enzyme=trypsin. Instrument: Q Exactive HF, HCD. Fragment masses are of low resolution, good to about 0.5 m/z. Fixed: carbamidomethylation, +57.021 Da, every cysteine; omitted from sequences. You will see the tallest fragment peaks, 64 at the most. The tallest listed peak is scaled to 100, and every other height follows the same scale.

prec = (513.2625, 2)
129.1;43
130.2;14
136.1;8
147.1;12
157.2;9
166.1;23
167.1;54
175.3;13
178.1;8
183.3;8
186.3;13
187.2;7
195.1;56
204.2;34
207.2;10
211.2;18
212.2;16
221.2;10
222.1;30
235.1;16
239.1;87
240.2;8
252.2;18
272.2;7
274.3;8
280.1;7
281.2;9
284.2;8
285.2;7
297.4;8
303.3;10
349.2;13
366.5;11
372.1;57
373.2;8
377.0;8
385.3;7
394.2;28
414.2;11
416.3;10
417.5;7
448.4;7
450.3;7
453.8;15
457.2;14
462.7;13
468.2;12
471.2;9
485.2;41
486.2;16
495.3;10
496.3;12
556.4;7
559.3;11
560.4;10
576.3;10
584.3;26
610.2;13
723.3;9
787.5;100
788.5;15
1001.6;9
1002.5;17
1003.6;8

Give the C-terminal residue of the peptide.
K (lysine).

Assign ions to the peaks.
129.1 y1-H2O+, 147.1 y1+, 204.2 y2+, 211.2 a2+, 221.2 b2-H2O+, 239.1 b2+, 303.3 y3+, 394.2 y7++, 416.3 y4+, 450.3 b4+, 462.7 y8++, 559.3 y5-NH3+, 576.3 y5+, 610.2 b5+, 723.3 b6+, 787.5 y7+, 788.5 y7+ isotope

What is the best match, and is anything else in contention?
THPNCIVGK, 99%

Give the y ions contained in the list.
y1, y2, y3, y4, y5, y7 and y8.